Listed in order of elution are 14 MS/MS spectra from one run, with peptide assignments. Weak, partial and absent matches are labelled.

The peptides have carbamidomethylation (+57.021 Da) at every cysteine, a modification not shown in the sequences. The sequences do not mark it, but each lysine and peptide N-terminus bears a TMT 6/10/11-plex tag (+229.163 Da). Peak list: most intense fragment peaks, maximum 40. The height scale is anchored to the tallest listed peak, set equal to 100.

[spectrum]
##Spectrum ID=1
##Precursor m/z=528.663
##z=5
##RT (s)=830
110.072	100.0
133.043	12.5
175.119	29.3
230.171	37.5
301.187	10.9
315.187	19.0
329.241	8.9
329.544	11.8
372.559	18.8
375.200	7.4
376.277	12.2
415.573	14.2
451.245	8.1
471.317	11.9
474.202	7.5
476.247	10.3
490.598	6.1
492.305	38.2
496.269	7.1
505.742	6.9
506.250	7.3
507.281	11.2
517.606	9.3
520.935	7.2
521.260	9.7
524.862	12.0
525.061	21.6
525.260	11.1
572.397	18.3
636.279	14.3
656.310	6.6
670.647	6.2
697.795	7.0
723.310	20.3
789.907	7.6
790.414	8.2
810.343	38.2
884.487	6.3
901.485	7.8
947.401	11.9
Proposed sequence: VYHKEESSCIHSSCTAER selected as M+1, probability 99%
Fragment ions:
175.119: y_1
375.200: y_3
476.247: y_4
636.279: y_5
723.310: y_6
810.343: y_7
947.401: y_8
474.202: y_8^2
697.795: y_12^2
670.647: y_15^3
329.241: b_1
492.305: b_2
315.187: b_3^2
329.544: b_4^3
372.559: b_5^3
415.573: b_6^3
789.907: b_9^2
524.862: p-H2O^5
525.061: p-NH3^5
110.072: imm. H
133.043: imm. C(cam)
230.171: tag ion
525.260: p-NH3^5 iso1
790.414: b_9^2 iso1

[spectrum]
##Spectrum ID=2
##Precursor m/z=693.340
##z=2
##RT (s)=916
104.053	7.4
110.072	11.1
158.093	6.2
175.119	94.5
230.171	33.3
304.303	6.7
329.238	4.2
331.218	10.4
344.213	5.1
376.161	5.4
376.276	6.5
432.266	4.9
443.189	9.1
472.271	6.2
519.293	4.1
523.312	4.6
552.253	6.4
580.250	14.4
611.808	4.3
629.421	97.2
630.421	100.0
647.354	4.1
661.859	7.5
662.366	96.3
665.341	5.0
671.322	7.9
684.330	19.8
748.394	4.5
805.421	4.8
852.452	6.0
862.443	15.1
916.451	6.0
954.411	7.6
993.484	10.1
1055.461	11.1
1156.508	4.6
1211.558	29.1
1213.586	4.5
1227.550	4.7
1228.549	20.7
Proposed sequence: TTSAGTGGMW(diox)R, probability 90%
Fragment ions:
175.119: y_1
954.411: y_9
1055.461: y_10
331.218: b_1
432.266: b_2
519.293: b_3
647.354: b_5
748.394: b_6
805.421: b_7
862.443: b_8
993.484: b_9
1211.558: b_10
158.093: y_1-NH3
376.161: y_2-NH3
684.330: p-H2O^2
104.053: imm. M
230.171: tag ion

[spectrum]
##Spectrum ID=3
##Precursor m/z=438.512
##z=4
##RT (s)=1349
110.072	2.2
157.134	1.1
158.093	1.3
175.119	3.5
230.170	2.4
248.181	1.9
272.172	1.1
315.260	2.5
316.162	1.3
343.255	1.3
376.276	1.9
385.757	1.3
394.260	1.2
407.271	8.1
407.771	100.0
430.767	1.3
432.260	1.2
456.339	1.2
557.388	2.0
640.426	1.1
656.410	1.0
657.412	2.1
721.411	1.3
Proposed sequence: ALSTLSDLHAHK, probability 45%; LARVM(ox)LTQFAVTR, probability 10%; none of these, probability 45%
The evidence is split between these peptides.
Fragment ions, taking the likeliest candidate:
376.276: y_1
110.072: imm. H
230.170: tag ion

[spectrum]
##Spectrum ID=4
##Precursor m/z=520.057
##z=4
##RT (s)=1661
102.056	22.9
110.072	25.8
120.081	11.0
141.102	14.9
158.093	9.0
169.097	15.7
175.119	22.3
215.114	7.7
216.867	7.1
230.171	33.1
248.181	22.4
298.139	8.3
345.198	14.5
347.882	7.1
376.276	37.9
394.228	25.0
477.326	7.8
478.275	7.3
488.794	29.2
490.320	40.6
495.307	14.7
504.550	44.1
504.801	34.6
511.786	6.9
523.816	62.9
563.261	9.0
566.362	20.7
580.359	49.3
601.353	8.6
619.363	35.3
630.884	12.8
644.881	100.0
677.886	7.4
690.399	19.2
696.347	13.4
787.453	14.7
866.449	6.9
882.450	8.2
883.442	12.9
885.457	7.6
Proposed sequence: KSSVEGLEPAENK selected as M+2, probability 99%
Fragment ions:
376.276: y_1
490.320: y_2
619.363: y_3
690.399: y_4
787.453: y_5
394.228: y_5^2
495.307: b_5^2
523.816: b_6^2
580.359: b_7^2
644.881: b_8^2
601.353: y_3-H2O
141.102: PA-CO internal
169.097: PA internal
298.139: EPA internal
102.056: imm. E
230.171: tag ion

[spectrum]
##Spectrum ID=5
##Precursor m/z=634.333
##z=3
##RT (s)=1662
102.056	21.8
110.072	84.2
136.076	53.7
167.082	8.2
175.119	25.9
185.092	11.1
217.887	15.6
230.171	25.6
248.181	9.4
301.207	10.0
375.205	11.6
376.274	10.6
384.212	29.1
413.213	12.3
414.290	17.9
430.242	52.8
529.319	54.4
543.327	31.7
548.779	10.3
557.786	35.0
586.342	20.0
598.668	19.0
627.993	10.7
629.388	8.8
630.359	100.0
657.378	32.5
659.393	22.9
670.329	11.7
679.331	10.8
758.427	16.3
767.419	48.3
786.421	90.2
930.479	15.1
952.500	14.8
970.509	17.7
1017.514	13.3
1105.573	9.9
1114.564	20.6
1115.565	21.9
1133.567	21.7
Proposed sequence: ALN(deam)GAEPSYHSLPSAR selected as M+1, probability 90%
Fragment ions:
175.119: y_1
430.242: y_4
543.327: y_5
630.359: y_6
767.419: y_7
384.212: y_7^2
930.479: y_8
1017.514: y_9
1114.564: y_10
557.786: y_10^2
301.207: b_1
414.290: b_2
529.319: b_3
586.342: b_4
657.378: b_5
786.421: b_6
970.509: b_8
1133.567: b_9
679.331: b_11^2
413.213: y_4-NH3
375.205: y_7-H2O^2
548.779: y_10-H2O^2
952.500: b_8-H2O
1115.565: b_9-H2O
670.329: b_11-H2O^2
758.427: a_6
1105.573: a_9
627.993: p-H2O^3
167.082: PS-H2O internal
185.092: PS internal
102.056: imm. E
110.072: imm. H
136.076: imm. Y
230.171: tag ion

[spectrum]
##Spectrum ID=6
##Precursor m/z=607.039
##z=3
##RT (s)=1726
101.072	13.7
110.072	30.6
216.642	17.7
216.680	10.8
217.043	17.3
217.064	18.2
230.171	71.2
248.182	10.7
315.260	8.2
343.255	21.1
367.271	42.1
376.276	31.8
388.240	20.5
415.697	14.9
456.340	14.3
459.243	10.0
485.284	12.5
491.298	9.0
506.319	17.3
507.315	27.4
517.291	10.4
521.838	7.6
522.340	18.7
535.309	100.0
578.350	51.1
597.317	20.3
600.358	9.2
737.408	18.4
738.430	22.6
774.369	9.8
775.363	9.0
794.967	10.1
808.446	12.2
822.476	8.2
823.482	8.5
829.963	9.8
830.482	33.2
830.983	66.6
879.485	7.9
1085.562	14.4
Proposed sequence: LLQQEEDKK selected as M+1, probability 95%
Fragment ions:
376.276: y_1
367.271: y_2^2
738.430: y_8^2
343.255: b_1
456.340: b_2
1085.562: b_7
823.482: b_5-H2O
315.260: a_1
101.072: imm. Q
230.171: tag ion

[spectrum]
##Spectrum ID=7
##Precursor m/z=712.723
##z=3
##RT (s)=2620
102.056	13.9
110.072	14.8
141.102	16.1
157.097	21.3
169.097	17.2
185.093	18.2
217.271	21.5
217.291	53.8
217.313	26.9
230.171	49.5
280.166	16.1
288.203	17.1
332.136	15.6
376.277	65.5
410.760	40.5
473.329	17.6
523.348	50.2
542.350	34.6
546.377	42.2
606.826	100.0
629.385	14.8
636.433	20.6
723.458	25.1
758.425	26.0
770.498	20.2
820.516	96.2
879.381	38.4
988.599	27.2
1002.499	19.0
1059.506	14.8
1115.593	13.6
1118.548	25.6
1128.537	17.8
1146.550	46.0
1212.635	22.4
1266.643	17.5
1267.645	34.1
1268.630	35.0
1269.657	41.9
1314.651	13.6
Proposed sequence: QLASEEDGSPAPSLFK selected as M+2, probability 99%
Fragment ions:
376.277: y_1
523.348: y_2
636.433: y_3
723.458: y_4
820.516: y_5
410.760: y_5^2
988.599: y_7
542.350: b_3
629.385: b_4
758.425: b_5
1002.499: b_7
1059.506: b_8
1146.550: b_9
1314.651: b_11
1128.537: b_9-H2O
141.102: PA-CO internal
157.097: SP-CO internal
169.097: PA internal
185.093: SP internal
102.056: imm. E
230.171: tag ion

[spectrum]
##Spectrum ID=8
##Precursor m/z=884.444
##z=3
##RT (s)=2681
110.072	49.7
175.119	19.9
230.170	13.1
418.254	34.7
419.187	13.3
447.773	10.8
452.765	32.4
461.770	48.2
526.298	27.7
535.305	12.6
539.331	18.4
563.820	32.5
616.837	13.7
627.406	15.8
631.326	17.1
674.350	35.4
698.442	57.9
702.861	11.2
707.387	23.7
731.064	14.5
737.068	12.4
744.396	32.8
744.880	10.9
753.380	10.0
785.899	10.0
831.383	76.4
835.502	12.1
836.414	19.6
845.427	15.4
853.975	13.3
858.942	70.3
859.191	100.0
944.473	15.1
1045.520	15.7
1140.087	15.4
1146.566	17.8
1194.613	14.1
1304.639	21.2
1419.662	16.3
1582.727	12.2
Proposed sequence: VINAAHSFYN(deam)GTTTLPISDEDR, probability 99%
Fragment ions:
175.119: y_1
419.187: y_3
831.383: y_7
944.473: y_8
1045.520: y_9
1146.566: y_10
1304.639: y_12
1419.662: y_13
1582.727: y_14
627.406: b_4
698.442: b_5
835.502: b_6
418.254: b_6^2
461.770: b_7^2
535.305: b_8^2
616.837: b_9^2
674.350: b_10^2
702.861: b_11^2
753.380: b_12^2
452.765: b_7-H2O^2
526.298: b_8-H2O^2
845.427: b_14-H2O^2
110.072: imm. H
230.170: tag ion

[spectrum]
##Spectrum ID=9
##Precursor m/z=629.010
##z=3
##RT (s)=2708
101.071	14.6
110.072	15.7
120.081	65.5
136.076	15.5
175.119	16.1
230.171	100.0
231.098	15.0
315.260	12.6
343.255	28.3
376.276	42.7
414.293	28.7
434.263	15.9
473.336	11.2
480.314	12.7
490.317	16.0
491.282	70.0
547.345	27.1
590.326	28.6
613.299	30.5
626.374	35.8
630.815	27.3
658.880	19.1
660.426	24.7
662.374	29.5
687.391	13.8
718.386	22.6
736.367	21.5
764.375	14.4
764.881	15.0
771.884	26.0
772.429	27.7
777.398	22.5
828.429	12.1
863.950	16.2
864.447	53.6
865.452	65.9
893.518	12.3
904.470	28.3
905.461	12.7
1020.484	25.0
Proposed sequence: LAPDYDALDVANK plus a sodium ion in place of a proton (+21.982 Da), site not determined, probability 90%
Fragment ions:
376.276: y_1
490.317: y_2
660.426: y_4
491.282: y_7^2
736.367: y_11^2
771.884: y_12^2
343.255: b_1
414.293: b_2
626.374: b_4
904.470: b_6
315.260: a_1
136.076: imm. Y
230.171: tag ion

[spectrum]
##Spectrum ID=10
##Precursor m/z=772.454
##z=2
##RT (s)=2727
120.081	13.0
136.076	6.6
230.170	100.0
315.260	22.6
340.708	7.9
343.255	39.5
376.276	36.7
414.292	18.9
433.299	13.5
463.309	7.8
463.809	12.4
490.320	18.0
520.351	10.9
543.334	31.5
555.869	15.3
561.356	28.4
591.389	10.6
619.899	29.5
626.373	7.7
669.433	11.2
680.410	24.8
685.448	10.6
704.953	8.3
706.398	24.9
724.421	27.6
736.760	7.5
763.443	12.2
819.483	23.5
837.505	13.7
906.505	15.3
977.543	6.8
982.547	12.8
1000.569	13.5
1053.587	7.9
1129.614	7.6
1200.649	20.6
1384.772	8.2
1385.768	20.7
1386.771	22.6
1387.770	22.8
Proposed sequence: IAEYLYANK selected as M+1, probability 99%
Fragment ions:
376.276: y_1
490.320: y_2
561.356: y_3
724.421: y_4
837.505: y_5
1000.569: y_6
1129.614: y_7
1200.649: y_8
343.255: b_1
414.292: b_2
543.334: b_3
706.398: b_4
819.483: b_5
982.547: b_6
1053.587: b_7
315.260: a_1
763.443: p-NH3^2
136.076: imm. Y
230.170: tag ion

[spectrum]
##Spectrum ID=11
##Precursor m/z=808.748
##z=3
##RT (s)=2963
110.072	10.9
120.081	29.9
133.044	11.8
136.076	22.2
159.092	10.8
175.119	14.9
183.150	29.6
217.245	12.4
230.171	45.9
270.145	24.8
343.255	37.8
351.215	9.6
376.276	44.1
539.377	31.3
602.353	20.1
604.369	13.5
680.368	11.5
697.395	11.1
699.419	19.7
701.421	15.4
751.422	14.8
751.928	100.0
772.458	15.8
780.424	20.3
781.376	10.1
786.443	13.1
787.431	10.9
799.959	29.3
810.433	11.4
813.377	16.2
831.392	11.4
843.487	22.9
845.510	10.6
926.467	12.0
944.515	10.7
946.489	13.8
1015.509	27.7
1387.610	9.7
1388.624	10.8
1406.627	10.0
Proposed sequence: FPQVAATGDGPDIIFWAHD(-h2o)R, probability 30%; none of these, probability 70%
Fragment ions:
175.119: y_1
813.377: y_6
926.467: y_7
602.353: b_3
701.421: b_4
772.458: b_5
843.487: b_6
1015.509: y_19-H2O^2
110.072: imm. H
120.081: imm. F
159.092: imm. W
230.171: tag ion

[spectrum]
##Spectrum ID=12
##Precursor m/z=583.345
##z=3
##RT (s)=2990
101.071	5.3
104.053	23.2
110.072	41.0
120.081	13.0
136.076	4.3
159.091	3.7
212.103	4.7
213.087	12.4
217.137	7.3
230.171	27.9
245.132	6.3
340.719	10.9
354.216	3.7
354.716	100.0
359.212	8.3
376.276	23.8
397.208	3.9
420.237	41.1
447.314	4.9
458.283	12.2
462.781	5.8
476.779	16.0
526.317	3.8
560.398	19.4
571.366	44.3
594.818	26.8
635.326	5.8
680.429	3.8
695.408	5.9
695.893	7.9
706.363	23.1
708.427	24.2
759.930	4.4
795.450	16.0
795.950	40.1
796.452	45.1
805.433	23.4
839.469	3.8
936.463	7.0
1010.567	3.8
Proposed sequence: EVLHMLVDLAK plus a sodium ion in place of a proton (+21.982 Da), site not determined, probability 90%
Fragment ions:
376.276: y_1
447.314: y_2
560.398: y_3
695.408: y_10^2
359.212: b_1
458.283: b_2
571.366: b_3
708.427: b_4
354.716: b_4^2
839.469: b_5
420.237: b_5^2
476.779: b_6^2
526.317: b_7^2
594.818: b_8^2
680.429: a_4
217.137: ML-CO internal
245.132: ML internal
104.053: imm. M
110.072: imm. H
230.171: tag ion

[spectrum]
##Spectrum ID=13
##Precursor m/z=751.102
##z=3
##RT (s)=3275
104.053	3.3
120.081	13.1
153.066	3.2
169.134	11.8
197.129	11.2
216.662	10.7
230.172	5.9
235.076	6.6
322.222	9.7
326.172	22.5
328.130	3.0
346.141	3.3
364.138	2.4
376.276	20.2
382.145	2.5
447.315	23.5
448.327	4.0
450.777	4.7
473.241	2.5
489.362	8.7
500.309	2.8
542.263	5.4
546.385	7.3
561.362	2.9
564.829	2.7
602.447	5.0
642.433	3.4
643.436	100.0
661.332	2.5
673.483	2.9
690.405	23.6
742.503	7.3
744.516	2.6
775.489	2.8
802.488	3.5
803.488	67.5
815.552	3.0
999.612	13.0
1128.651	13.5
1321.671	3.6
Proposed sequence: LIDSTSTMDGAIAAALLK selected as M+2, probability 90%
Fragment ions:
376.276: y_1
489.362: y_2
602.447: y_3
673.483: y_4
744.516: y_5
815.552: y_6
1321.671: b_11
104.053: imm. M
230.172: tag ion

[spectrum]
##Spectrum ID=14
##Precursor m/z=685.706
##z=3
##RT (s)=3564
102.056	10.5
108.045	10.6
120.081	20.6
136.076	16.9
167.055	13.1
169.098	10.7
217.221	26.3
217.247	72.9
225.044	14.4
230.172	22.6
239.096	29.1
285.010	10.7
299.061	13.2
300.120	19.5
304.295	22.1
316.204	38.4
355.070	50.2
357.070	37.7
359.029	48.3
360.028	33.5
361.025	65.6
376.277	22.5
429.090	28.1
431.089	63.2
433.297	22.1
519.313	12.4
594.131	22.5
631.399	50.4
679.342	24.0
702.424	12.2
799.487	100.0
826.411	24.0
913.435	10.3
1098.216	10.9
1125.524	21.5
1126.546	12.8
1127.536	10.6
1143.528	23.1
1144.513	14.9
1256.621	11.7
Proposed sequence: AAFCFSETIPAPTGK, probability 99%
Fragment ions:
376.277: y_1
433.297: y_2
631.399: y_4
316.204: y_4^2
702.424: y_5
799.487: y_6
519.313: b_3
679.342: b_4
826.411: b_5
913.435: b_6
1143.528: b_8
1256.621: b_9
1125.524: b_8-H2O
102.056: imm. E
120.081: imm. F
230.172: tag ion

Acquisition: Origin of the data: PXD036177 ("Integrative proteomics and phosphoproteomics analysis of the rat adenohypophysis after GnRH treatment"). Sampled organism(s): Rattus norvegicus. Protease for the digest: trypsin. The peptide ions were fragmented by HCD; the mass spectrometer was Q Exactive HF.